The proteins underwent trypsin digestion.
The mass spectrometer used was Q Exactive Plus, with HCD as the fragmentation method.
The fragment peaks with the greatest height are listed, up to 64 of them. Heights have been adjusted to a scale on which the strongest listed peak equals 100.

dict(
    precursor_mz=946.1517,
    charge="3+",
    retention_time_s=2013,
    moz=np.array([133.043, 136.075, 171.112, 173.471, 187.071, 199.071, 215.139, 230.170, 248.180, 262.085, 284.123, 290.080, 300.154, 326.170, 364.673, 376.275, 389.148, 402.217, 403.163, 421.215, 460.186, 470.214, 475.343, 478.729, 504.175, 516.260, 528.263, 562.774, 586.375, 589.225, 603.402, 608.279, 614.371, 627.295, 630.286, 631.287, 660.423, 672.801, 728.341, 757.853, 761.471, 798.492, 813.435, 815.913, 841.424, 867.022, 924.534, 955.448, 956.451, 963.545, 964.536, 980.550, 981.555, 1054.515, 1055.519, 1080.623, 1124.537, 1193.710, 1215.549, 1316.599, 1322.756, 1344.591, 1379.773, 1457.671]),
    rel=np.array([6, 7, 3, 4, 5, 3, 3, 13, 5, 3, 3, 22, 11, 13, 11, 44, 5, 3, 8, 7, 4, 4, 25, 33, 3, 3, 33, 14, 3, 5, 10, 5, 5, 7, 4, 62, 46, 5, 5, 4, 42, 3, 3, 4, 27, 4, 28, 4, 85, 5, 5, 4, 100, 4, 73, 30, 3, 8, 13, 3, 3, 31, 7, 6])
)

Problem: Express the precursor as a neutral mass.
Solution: Neutral mass: 2835.433 Da; formula: (m/z − 1.00728) × 3.

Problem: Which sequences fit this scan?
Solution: [TMT6plex]-GDNDPLDVC[Carbamidomethyl]EIGELVGYTGQVK[TMT6plex]
Reliability: high
Alternative assignments: none close

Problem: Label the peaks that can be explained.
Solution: C(cam) immonium (133.043); Y immonium (136.075); internal IG (171.112); internal GE (187.071); cleaved tag (230.170); internal C[Carbamidomethyl]E-28 (262.085); internal C[Carbamidomethyl]E (290.080); internal EIG (300.154); internal DPL (326.170); y1 (376.275); internal VC[Carbamidomethyl]E (389.148); b2 (402.217); internal C[Carbamidomethyl]EI (403.163); internal C[Carbamidomethyl]EIG (460.186); y2 (475.343); internal DVC[Carbamidomethyl]E (504.175); b3 (516.260); y3-17 (586.375); y3 (603.402); b4 (631.287); y4 (660.423); b5 (728.341); y5 (761.471); b6 (841.424); y6 (924.534); b7 (956.451); y7-18 (963.545); y7-17 (964.536); y7 (981.555); b8 (1055.519); y8 (1080.623); y9 (1193.710); b9 (1215.549); a10 (1316.599); y10 (1322.756); b10 (1344.591); y11 (1379.773); b11 (1457.671)

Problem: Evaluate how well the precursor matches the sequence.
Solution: m/z (calc) = 946.1528; error = -1.2 ppm.